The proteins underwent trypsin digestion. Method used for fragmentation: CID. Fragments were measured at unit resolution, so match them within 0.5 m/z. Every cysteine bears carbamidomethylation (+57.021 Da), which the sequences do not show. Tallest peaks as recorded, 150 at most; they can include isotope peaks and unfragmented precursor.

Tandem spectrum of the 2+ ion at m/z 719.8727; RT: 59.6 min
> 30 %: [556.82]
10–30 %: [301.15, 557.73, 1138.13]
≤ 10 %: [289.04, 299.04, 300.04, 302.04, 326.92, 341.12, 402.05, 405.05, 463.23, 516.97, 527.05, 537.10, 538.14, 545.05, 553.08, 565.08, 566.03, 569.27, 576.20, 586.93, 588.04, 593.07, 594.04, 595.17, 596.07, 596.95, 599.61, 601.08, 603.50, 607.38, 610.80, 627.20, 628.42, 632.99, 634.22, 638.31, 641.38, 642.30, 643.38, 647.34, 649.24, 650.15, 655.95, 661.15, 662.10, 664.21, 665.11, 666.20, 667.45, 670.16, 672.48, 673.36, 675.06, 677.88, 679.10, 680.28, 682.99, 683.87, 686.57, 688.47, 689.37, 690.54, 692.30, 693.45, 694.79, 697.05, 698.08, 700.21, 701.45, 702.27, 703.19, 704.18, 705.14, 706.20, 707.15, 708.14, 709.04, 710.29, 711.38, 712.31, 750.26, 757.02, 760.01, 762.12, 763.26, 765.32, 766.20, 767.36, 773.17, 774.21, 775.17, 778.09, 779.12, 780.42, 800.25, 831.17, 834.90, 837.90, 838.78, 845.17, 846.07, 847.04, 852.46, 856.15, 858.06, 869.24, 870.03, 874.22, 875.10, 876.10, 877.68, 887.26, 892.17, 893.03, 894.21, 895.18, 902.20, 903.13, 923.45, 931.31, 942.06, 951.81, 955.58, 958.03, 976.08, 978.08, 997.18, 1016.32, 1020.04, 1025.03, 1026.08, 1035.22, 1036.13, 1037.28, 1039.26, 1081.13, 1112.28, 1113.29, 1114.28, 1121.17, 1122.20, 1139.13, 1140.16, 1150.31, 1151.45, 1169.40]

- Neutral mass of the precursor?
  1437.731 Da = 2 × (m/z − 1.00728).

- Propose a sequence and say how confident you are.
  1. GVLGSMETVYLNR (confident)

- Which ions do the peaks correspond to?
  y(2) 289.04, a(4) 299.04, b(4) 326.92, y(3) 402.05, y(9)++ 556.82, y(4) 565.08, y(4) isotope 566.03, y(6) 765.32, y(6) isotope 766.20, b(8) 775.17, b(9)-H2O 856.15, b(9) 874.22, y(7) 894.21, y(7) isotope 895.18, b(10) 1037.28, y(9) 1112.28, y(9) isotope 1113.29

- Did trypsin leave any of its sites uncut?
  Count: 0.

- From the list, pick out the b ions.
  b4, b8, b9 and b10.

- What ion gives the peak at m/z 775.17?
  m/z 775.17 is b(8): the first 8 residues (GVLGSMET), charge 1+.

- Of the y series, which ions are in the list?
  y2, y3, y4, y6, y7 and y9.